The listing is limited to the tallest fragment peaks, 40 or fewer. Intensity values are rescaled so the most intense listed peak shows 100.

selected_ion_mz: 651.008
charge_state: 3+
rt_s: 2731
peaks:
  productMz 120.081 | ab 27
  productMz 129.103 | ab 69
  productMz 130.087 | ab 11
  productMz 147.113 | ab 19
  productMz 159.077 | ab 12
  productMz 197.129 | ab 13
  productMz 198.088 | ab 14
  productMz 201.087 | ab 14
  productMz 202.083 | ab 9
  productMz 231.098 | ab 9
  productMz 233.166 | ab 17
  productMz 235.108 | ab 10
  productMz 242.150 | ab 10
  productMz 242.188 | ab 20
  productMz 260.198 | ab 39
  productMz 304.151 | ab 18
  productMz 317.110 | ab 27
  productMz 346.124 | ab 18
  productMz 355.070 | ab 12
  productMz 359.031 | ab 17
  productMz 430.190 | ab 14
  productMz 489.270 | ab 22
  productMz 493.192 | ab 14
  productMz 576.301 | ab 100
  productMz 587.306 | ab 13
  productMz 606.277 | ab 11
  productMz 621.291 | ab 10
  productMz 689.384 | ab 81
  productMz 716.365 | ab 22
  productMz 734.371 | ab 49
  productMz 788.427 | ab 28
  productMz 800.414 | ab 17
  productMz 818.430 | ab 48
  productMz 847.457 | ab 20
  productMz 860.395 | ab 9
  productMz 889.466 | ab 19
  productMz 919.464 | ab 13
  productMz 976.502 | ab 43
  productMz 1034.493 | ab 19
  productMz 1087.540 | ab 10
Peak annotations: 147.113 -> y1+ +K; 260.198 -> y2+ +L; 489.270 -> y4+ +ND; 576.301 -> y5+ +S; 689.384 -> y6+ +I; 818.430 -> y7+ +E; 889.466 -> y8+ +A; 976.502 -> y9+ +S; 919.464 -> y16++; 242.188 -> b2+ +LK; 587.306 -> b5+ +TED; 734.371 -> b6+ +F; 847.457 -> b7+ +I; 129.103 -> y1-H2O+; 130.087 -> y1-NH3+; 800.414 -> y7-H2O+; 1087.540 -> y10-NH3+; 716.365 -> b6-H2O+; 159.077 -> internal SA; 201.087 -> internal AE; 202.083 -> internal SN; 231.098 -> internal TE; 242.150 -> internal IQ; 317.110 -> internal SND; 346.124 -> internal TED; 493.192 -> internal TEDF; 120.081 -> Imm-F
Best candidate: LKTEDFIQSAEISNDLK (confident)
Molecular formula: C85H139N21O31 | Monoisotopic mass: 1949.9946 Da | Matched intensity: 80% | Residues the ladder does not order: T3-D5, N14-D15

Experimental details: The sample was sourced from Homo sapiens. Fragmentation was carried out by HCD.